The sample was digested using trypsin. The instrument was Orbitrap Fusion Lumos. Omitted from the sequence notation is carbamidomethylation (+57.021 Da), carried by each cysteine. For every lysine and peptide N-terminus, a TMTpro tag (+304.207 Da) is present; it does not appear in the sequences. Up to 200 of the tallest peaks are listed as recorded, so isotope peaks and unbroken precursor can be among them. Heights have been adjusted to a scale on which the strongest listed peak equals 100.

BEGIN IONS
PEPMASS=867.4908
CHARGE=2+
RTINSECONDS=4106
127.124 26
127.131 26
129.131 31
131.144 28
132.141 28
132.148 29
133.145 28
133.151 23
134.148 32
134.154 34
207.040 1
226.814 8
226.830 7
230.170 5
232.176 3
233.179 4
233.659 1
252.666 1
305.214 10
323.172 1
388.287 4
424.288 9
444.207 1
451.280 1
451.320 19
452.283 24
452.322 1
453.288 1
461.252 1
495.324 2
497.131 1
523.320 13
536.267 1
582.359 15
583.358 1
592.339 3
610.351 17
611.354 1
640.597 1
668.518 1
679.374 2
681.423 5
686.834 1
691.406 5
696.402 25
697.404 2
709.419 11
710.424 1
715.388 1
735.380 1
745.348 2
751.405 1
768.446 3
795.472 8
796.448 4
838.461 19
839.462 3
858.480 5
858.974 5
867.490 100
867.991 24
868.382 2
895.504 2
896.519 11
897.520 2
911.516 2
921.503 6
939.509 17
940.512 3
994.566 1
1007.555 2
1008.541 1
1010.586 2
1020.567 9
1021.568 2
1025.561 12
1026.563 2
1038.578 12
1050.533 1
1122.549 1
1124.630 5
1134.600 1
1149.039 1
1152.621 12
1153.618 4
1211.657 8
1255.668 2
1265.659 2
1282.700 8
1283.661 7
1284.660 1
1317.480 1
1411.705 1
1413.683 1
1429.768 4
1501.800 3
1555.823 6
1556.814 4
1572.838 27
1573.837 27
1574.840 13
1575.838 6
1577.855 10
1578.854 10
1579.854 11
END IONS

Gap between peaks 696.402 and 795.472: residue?
The gap equals 99.070 and corresponds to valine (V), which has a residue mass of 99.068.

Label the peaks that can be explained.
y1 +K	451.320
y2 +M	582.359
y3 +N	696.402
y4 +V	795.472
y5 +T	896.519
y6 +E	1025.561
y7 +V	1124.630
y8 +S	1211.657
y9 +A	1282.700
b1 +F	452.283
b2 +A	523.320
b3 +S	610.351
b4 +V	709.419
b5 +E	838.461
b6 +T	939.509
b7 +V	1038.578
b8 +N	1152.621
b9 +M	1283.661
y3-NH3	679.374
y6-H2O	1007.555
y6-NH3	1008.541
b3-H2O	592.339
b4-H2O	691.406
b6-H2O	921.503
b7-H2O	1020.567
b8-H2O	1134.600
b9-H2O	1265.659
a1	424.288
a2	495.324
a4	681.423
a6	911.516
a7	1010.586
a9	1255.668
parent-H2O++	858.480
parent++	867.490
int. ETVN	444.207
tag ion	305.214
reporter ion	127.124
reporter ion	127.131
reporter ion	129.131
reporter ion	131.144
reporter ion	132.141
reporter ion	132.148
reporter ion	133.145
reporter ion	133.151
reporter ion	134.148
reporter ion	134.154
y1 M+1	452.322
b1 M+1	453.288
y2 M+1	583.358
b3 M+1	611.354
y3 M+1	697.404
b4 M+1	710.424
b5 M+1	839.462
parent++ M+1	867.991
y5 M+1	897.520
b6 M+1	940.512
b7-H2O M+1	1021.568
y6 M+1	1026.563
b8 M+1	1153.618
b9 M+1	1284.660

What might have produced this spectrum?
FASVETVNMK
Conf.: firm